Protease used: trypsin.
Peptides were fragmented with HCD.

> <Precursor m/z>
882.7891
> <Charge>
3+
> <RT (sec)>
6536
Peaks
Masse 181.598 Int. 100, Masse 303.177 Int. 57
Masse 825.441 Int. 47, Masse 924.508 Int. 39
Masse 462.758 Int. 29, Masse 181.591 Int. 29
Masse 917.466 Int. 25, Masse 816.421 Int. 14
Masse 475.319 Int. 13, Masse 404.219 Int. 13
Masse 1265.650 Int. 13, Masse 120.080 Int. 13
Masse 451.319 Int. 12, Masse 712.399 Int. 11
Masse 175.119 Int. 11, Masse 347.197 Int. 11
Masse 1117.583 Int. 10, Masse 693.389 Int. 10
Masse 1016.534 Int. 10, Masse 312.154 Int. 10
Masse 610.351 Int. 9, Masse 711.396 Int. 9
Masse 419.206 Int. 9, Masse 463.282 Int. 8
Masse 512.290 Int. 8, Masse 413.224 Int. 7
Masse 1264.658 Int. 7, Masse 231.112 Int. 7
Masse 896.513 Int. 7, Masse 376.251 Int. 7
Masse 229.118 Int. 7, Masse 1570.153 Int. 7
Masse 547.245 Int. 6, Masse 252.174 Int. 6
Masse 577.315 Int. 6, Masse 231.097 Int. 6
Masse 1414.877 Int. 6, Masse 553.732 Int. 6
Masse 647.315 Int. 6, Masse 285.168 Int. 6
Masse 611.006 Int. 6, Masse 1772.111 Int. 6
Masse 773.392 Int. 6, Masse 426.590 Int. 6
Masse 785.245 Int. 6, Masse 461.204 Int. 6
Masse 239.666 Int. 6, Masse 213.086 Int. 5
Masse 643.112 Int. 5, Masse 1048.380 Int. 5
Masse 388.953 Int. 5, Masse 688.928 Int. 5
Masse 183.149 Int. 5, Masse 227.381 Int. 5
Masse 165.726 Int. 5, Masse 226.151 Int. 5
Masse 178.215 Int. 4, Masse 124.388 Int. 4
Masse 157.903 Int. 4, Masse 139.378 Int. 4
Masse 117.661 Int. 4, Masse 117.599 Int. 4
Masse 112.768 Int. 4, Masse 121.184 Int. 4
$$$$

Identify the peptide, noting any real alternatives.
1. (+304.21)-ASFTNVVETEFTVTGLVEDQR 0.99

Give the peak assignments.
175.119 is y_1+, 303.177 is y_2+, 547.245 is y_4+, 816.421 is y_7+, 917.466 is y_8+, 1016.534 is y_9+, 1117.583 is y_10+, 1264.658 is y_11+, 376.251 is b_1+, 463.282 is b_2+, 610.351 is b_3+, 711.396 is b_4+, 825.441 is b_5+, 924.508 is b_6+, 285.168 is y_2-H2O+, 693.389 is b_4-H2O+, 896.513 is a_6+, 120.080 is imm F